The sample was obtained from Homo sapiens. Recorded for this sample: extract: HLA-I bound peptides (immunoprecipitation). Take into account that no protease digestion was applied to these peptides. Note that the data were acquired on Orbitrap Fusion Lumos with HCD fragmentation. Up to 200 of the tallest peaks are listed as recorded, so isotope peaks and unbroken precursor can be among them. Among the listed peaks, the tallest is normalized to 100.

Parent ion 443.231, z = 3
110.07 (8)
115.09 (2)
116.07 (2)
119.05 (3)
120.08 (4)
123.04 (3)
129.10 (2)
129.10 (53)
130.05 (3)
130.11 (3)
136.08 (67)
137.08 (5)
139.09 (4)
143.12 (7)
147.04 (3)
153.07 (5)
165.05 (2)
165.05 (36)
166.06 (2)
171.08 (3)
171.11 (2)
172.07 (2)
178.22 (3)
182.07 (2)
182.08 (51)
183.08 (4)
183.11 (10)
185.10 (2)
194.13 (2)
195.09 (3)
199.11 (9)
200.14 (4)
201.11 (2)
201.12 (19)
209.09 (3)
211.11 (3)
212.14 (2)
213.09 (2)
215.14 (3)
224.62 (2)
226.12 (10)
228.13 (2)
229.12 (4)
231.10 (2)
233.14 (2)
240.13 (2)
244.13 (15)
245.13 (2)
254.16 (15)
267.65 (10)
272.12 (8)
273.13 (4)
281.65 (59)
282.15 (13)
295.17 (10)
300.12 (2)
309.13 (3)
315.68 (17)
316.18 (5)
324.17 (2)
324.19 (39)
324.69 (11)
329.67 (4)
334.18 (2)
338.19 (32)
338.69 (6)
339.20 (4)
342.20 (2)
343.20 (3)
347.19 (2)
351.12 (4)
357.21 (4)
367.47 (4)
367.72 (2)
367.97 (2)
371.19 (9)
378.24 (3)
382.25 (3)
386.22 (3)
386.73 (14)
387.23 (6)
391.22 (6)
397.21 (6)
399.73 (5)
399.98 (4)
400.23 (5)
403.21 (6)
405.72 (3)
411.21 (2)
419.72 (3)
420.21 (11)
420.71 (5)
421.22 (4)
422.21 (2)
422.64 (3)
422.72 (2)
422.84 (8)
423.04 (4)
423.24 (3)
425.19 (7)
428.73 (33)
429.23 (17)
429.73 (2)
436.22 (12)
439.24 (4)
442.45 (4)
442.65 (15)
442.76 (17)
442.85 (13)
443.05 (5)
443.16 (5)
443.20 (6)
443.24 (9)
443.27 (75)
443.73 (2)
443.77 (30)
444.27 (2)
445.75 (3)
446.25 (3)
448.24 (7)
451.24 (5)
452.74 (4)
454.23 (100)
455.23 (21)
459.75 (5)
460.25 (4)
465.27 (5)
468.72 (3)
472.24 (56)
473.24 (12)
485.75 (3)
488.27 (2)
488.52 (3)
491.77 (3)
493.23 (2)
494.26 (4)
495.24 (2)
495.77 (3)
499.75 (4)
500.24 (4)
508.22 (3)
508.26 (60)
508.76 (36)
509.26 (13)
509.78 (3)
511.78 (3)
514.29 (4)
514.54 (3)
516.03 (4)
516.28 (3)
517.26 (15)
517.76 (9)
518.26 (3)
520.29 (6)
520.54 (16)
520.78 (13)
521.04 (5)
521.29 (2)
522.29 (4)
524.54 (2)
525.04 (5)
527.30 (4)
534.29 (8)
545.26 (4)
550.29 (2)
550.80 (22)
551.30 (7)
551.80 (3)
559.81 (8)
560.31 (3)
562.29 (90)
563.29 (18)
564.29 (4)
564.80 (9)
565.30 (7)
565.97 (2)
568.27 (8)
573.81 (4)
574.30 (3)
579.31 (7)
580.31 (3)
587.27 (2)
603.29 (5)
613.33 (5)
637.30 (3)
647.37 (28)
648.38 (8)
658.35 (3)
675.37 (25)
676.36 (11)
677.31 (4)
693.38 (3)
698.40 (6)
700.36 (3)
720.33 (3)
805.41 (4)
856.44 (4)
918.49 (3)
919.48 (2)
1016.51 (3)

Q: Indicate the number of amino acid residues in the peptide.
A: 11 residues long.

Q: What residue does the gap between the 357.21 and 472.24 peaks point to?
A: A difference of 115.03 is observed; it matches aspartate (D), residue mass 115.03.

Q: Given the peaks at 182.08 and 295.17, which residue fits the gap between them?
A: Here the gap is 113.09, a match for leucine or isoleucine (L/I) with its residue mass of 113.08.

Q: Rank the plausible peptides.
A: EVKDPRHGNLY (0.99)

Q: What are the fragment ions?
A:
y1 182.08
y2 295.17
y5 603.29
y7 856.44
y7^2 428.73
y9^2 550.29
b2 229.12
b3 357.21
b4 472.24
b8 919.48
b9^2 517.26
b10^2 573.81
y7-17^2 420.21
b2-18 211.11
b3-18 339.20
b4-18 454.23
b7-18^2 422.72
b8-18^2 451.24
b9-18^2 508.26
b10-18^2 564.80
a2 201.12
internal-HGN 309.13
internal-VKD 343.20
internal-PRH 391.22
internal-HGNL 422.21
internal-PRHG 448.24
internal-PRHGN 562.29
internal-PRHGNL 675.37
immonium H 110.07
immonium Y 136.08
immonium Y iso1 137.08
y1 iso1 183.08
y7-17^2 iso1 420.71
y7-17^2 iso2 421.22
y7^2 iso1 429.23
y7^2 iso2 429.73
b4-18 iso1 455.23
b4 iso1 473.24
b9-18^2 iso1 508.76
b9-18^2 iso2 509.26
b9^2 iso1 517.76
b9^2 iso2 518.26
internal-PRHGN iso1 563.29
b10-18^2 iso1 565.30
b10^2 iso1 574.30

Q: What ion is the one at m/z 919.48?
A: m/z 919.48 is due to b8, that is, the first 8 residues (EVKDPRHG), charge 1+.

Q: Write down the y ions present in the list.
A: y1, y2, y5, y7 and y9.

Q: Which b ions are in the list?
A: b2, b3, b4, b8, b9 and b10.

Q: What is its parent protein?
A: Cation-independent mannose-6-phosphate receptor (IGF2R, P11717), residues 1228 to 1238.